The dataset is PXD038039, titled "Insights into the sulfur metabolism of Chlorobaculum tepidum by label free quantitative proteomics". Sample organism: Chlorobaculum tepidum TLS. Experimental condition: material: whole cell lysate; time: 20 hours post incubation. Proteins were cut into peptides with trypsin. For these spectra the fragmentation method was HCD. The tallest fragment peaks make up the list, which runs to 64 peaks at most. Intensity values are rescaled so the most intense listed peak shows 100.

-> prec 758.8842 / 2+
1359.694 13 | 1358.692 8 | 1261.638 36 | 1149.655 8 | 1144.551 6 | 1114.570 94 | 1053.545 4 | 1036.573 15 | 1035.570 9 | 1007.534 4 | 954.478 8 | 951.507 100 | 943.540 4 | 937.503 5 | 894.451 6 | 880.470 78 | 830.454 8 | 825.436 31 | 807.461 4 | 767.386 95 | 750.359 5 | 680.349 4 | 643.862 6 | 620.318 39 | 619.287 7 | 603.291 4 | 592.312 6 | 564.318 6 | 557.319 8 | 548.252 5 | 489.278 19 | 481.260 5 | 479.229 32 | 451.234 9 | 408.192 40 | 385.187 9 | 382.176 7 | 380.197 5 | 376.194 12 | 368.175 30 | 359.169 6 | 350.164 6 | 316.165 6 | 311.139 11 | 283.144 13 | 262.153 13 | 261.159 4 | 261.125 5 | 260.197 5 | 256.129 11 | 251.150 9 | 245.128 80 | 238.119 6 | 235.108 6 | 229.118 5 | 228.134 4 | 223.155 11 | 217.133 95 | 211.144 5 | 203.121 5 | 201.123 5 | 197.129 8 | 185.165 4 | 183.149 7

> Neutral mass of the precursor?
Neutral mass: 1515.754 Da; formula: (m/z − 1.00728) × 2.

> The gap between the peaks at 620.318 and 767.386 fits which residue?
The step is 147.068; phenylalanine (F) has residue mass 147.068 and matches it.

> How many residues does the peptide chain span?
The peptide is 13 residues long.

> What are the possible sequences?
SAPFYALFMLNSR
Match confidence: 0.99
Other candidates: n/a

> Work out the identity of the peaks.
| m/z | ion |
|---|---|
| 262.15 | y2 |
| 376.19 | y3 |
| 489.28 | y4 |
| 620.32 | y5 |
| 767.39 | y6 |
| 880.47 | y7 |
| 951.51 | y8 |
| 1114.57 | y9 |
| 1261.64 | y10 |
| 1358.69 | y11 |
| 256.13 | b3 |
| 359.17 | y3-NH3 |
| 603.29 | y5-NH3 |
| 238.12 | b3-H2O |
| 385.19 | b4-H2O |
| 548.25 | b5-H2O |
| 619.29 | b6-H2O |
| 228.13 | a3 |
| 217.13 | internal-PF-CO |
| 235.11 | internal-YA |
| 245.13 | internal-PF |
| 261.16 | internal-LF |
| 283.14 | internal-FY-CO |
| 311.14 | internal-FY |
| 316.17 | internal-APF |
| 382.18 | internal-FYA |
| 408.19 | internal-PFY |
| 479.23 | internal-APFY |
| 592.31 | internal-PFYAL |
Apparently also in the isolation window: M[Oxidation]LGFEGTIDELVEPGNPVWR, 3+, precursor 759.04. Ions: b2 261.13, y4 557.32, y7 825.44, y8 954.48, y9 1053.55